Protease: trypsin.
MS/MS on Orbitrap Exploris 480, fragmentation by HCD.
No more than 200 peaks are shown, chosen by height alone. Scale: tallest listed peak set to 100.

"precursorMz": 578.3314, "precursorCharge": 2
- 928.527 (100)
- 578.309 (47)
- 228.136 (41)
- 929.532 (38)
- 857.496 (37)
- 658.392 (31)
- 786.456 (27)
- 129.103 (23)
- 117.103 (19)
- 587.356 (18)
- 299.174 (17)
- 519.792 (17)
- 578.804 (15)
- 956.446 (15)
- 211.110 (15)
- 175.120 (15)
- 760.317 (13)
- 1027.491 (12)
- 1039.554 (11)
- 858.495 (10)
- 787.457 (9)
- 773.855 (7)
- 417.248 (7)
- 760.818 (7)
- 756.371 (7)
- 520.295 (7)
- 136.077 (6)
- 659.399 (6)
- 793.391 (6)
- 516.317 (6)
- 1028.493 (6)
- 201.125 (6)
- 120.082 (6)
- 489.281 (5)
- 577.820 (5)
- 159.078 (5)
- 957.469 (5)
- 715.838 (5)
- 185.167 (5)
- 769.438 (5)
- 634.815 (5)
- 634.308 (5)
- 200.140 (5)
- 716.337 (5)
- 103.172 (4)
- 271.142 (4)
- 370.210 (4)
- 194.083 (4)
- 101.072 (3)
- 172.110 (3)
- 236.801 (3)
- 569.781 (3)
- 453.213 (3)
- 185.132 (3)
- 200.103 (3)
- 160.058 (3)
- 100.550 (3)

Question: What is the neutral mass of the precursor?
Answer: 1154.648 Da = 2 × (m/z − 1.00728).

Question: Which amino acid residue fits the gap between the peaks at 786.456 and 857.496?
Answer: Between the peaks lies a gap of 71.040, matching alanine (A), for which the residue mass is 71.037.

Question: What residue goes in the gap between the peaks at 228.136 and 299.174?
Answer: Gap of 71.038 observed, consistent with residue mass 71.037 for alanine (A).

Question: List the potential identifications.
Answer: VQAAQAAVLER
Chance of being right: 99%

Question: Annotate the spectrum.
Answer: 175.120 (y1), 417.248 (y3), 516.317 (y4), 587.356 (y5), 658.392 (y6), 786.456 (y7), 857.496 (y8), 928.527 (y9), 228.136 (b2), 299.174 (b3), 370.210 (b4), 1039.554 (y10-NH3), 519.792 (y10-H2O^2), 211.110 (b2-NH3), 200.140 (a2), 172.110 (QA-CO internal), 200.103 (QA internal), 271.142 (QAA internal), 101.072 (imm. Q), 520.295 (y10-H2O^2 iso1), 659.399 (y6 iso1), 787.457 (y7 iso1), 858.495 (y8 iso1), 929.532 (y9 iso1)

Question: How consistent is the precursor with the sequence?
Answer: The calculated m/z equals 578.3277; accordingly, the error equals +6.5 ppm.

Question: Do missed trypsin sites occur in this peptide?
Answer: There are none.